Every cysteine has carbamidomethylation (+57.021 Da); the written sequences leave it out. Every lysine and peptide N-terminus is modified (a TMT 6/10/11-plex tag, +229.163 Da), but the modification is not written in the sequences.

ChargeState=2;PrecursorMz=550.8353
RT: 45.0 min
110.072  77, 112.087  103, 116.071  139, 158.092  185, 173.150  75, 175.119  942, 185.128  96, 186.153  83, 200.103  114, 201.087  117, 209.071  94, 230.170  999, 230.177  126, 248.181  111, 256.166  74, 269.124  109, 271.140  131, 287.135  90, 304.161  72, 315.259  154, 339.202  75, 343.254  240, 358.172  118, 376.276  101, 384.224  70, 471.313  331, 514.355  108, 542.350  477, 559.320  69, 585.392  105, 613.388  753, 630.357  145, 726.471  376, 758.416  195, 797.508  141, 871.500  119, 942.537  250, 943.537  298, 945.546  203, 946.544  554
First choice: LQAALAER
Assignment confidence: 0.99
Formula: C45[13C]4H86N13[15N]O14 | Theoretical neutral mass: 1099.6552 Da | Mass error: +0.7 ppm | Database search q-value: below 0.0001 | Protein's organism: Homo sapiens | Measured neutral mass: 1099.656 Da | Order not fixed by the main ion series: none
Ions assigned:
ion	m/z
whole tag	230.17
y1	175.12
b4	613.39
b3	542.35
b5	726.47
b2	471.31
b1	343.25
y7	758.42
y1-NH3	158.09
a1	315.26
y6	630.36
b6	797.51
QAA internal	271.14
y3-NH3	358.17
AE internal	201.09
QA internal	200.10
a3	514.36
a4	585.39
immonium R-NH3	112.09
AL internal	185.13
y2-NH3	287.14
AAL internal	256.17
y2	304.16
QAAL internal	384.22
y5	559.32

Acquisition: Origin (species): Homo sapiens. Conditions of this sample: run type: fraction series; material: cells; fraction: 4. Protein digestion was performed with trypsin. Measured on Q Exactive HF (HCD).